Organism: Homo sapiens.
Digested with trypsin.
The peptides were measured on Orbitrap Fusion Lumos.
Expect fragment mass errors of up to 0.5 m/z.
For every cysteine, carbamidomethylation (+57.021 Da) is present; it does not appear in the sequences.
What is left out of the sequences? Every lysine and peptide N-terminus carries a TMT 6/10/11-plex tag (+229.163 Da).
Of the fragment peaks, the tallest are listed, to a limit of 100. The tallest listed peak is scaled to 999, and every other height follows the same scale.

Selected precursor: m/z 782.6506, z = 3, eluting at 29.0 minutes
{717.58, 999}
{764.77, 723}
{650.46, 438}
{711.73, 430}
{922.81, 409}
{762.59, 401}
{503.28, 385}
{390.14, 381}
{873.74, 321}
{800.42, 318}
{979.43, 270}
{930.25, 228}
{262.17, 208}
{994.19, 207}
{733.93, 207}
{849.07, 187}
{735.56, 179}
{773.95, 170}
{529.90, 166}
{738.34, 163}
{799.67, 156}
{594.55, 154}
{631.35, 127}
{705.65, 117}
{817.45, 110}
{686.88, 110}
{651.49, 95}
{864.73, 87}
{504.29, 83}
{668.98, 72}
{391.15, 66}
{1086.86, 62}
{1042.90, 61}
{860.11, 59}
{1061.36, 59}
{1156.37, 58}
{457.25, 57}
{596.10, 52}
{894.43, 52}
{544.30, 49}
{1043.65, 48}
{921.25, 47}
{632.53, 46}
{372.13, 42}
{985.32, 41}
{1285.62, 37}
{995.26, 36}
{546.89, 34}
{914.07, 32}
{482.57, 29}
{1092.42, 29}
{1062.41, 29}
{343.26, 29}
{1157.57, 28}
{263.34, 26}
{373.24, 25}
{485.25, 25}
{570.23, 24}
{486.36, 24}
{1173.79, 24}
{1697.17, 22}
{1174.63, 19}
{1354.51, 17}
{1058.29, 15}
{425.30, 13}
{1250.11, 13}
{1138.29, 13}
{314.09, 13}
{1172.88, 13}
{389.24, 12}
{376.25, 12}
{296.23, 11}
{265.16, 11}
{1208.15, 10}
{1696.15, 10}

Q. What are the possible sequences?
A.
- INSSGES[+79.9663]GDES[+79.9663]DEFLQSR - 98%

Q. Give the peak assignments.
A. 262.17 [y2] | 390.14 [y3] | 503.28 [y4] | 650.46 [y5] | 894.43 [y7] | 1061.36 [y8] | 764.77 [y12^2+] | 343.26 [b1] | 457.25 [b2] | 544.30 [b3] | 631.35 [b4] | 817.45 [b6] | 1156.37 [b9] | 1285.62 [b10] | 849.07 [b13^2+] | 922.81 [b14^2+] | 1042.90 [b16^2+] | 372.13 [y3-H2O] | 485.25 [y4-H2O] | 1092.42 [y9-H3PO4] | 546.89 [y9-H3PO4^2+] | 529.90 [b9-H3PO4^2+] | 594.55 [b10-H3PO4^2+] | 1354.51 [b11-H3PO4] | 717.58 [b11-H2O^2+] | 735.56 [b12-H3PO4^2+] | 799.67 [b13-H3PO4^2+] | 873.74 [b14-H3PO4^2+] | 930.25 [b15-H3PO4^2+] | 994.19 [b16-H3PO4^2+] | 391.15 [y3 isotope] | 504.29 [y4 isotope] | 632.53 [b4 isotope] | 651.49 [y5 isotope] | 1062.41 [y8 isotope]

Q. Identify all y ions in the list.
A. y2, y3, y4, y5, y7, y8 and y12.